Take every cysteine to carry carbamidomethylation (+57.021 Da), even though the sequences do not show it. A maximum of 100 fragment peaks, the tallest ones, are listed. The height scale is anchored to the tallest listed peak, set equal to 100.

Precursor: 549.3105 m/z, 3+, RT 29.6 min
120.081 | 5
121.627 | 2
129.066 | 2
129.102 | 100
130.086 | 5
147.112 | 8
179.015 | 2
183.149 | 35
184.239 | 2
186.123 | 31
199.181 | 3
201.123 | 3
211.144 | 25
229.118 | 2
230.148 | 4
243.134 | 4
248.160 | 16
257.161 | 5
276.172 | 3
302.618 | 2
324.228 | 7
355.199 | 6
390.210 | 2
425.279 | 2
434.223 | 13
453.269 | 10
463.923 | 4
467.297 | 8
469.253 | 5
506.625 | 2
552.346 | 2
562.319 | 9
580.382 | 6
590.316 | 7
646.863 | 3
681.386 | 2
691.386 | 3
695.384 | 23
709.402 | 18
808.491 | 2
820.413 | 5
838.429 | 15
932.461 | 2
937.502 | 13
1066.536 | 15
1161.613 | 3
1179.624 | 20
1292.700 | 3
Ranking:
  AGKPIIEVEFKGETK 99%
Modified residues: none | Monoisotopic mass: 1644.9087 Da | Precursor error: +0.6 ppm | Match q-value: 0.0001 | From protein: Endoplasmic reticulum chaperone BIP (ASPBRDRAFT_54786, A0A1L9UND1) | Residues: 96-110 | Organism: Aspergillus brasiliensis | Observed mass: 1644.910 Da
Annotated peaks: 120.081 is b3-H2O²⁺; 129.066 is b2; 129.102 is y1-H2O; 130.086 is y1-NH3; 147.112 is y1; 183.149 is internal PI-CO; 186.123 is internal GK; 201.123 is internal EV-CO; 211.144 is internal PI; 229.118 is internal EV; 230.148 is y2-H2O; 243.134 is internal IE; 248.160 is y2; 257.161 is b3; 276.172 is internal FK; 324.228 is internal PII; 355.199 is y6²⁺; 434.223 is y4; 453.269 is internal PIIE; 463.923 is y12³⁺; 467.297 is b5; 469.253 is y8²⁺; 506.625 is y13³⁺; 562.319 is y5; 580.382 is b6; 590.316 is y10²⁺; 646.863 is y11²⁺; 681.386 is internal PIIEVE; 695.384 is y12²⁺; 808.491 is b8; 820.413 is y7-H2O; 838.429 is y7; 937.502 is y8; 1066.536 is y9; 1161.613 is y10-H2O; 1179.624 is y10; 1292.700 is y11

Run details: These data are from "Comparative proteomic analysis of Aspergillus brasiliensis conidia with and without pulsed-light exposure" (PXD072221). Source organism: Aspergillus brasiliensis CBS 101740. Experimental condition: strain: CBS 101740; material: conidia; treatment: pulsed light; dose: 1.24 J/cm2. Peptides were produced with trypsin as the protease. Recorded on Q Exactive HF.